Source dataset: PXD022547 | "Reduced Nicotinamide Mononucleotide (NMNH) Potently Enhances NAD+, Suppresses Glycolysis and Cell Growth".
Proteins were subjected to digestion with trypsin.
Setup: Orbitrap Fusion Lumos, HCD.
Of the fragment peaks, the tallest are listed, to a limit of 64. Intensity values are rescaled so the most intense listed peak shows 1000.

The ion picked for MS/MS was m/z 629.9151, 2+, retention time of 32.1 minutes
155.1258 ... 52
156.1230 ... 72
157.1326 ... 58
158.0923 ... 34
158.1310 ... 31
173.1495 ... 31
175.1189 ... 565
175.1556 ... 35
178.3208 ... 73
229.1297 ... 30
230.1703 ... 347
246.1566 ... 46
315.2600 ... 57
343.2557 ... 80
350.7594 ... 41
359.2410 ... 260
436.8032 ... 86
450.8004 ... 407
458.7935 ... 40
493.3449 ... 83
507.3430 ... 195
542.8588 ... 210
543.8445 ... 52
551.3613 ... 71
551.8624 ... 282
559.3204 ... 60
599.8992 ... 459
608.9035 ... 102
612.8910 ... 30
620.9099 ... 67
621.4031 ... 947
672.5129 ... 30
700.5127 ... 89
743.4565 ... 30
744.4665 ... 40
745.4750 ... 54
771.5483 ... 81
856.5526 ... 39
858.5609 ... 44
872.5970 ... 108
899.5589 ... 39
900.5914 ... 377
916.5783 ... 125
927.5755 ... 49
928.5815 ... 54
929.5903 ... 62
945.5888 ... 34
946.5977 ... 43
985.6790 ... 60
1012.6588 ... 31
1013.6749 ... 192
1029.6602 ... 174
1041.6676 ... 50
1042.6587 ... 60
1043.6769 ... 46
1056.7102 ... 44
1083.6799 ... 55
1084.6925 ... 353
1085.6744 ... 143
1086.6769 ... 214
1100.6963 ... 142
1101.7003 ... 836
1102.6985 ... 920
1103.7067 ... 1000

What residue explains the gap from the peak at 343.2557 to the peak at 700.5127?
Spacing 357.2570 -> lysine (K) with a TMT 6/10/11-plex tag, residue mass 357.2579.

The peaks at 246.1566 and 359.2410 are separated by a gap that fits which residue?
The gap equals 113.0844 and corresponds to leucine or isoleucine (L/I), which has a residue mass of 113.0841.

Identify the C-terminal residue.
Arginine, symbol R.

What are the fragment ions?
{"y1": 175.1189, "y2": 246.1566, "y3": 359.2410, "y5": 559.3204, "y6": 916.5783, "y6^2": 458.7935, "b1": 343.2557, "b2": 700.5127, "b3": 771.5483, "b4": 900.5914, "b4^2": 450.8004, "b5": 1013.6749, "b5^2": 507.3430, "b6^2": 542.8588, "y1-NH3": 158.0923, "y2-NH3": 229.1297, "y6-NH3": 899.5589, "a1": 315.2600, "a2": 672.5129, "a4": 872.5970, "a5": 985.6790, "parent-H2O^2": 620.9099, "parent-NH3^2": 621.4031, "tag ion": 230.1703}

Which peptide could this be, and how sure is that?
[+229.1629]-LK[+229.1629]AEIAR (highly likely, 85%); else [+229.1629]-LK[+229.1629]AELAR (less likely, 10%)
The sequence fits with Ile and with Leu.